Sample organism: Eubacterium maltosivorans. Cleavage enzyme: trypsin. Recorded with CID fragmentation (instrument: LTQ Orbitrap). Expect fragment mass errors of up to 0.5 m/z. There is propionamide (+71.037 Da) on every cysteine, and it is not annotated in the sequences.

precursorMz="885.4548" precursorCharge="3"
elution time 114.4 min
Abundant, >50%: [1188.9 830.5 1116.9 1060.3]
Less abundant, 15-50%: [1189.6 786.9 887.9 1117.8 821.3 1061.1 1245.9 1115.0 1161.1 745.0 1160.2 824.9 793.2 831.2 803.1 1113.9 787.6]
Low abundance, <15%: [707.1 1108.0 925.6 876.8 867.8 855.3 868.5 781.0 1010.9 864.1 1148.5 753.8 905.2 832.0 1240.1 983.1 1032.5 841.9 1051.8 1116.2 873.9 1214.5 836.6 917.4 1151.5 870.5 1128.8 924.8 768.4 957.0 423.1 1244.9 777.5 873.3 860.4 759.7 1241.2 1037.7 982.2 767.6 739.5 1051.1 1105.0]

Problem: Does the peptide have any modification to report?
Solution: Modifications to report: none.

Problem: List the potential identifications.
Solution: {"MPGLPKEPAAERIDVDENGVISGLF": 0.99}

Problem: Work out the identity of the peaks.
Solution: 423.1 y4, 767.6 y14(2+), 867.8 y16(2+), 1128.8 y21(2+), 753.8 b14(2+), 803.1 b15(2+), 860.4 b16(2+), 982.2 b18(2+), 1010.9 b19(2+), 1060.3 b20(2+), 707.1 b20(3+), 1116.9 b21(2+), 1160.2 b22(2+), 1188.9 b23(2+), 830.5 b24(3+), 917.4 y9-H2O, 1032.5 y10-H2O, 1108.0 b21-NH3(2+) or b21-H2O(2+)

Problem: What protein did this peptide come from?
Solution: Formate--tetrahydrofolate ligase (fhs, A0A4P9C900), residues 535 to 559.

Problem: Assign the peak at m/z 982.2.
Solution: At m/z 982.2 the ion is b18(2+), which denotes the first 18 residues (MPGLPKEPAAERIDVDEN), charge 2+.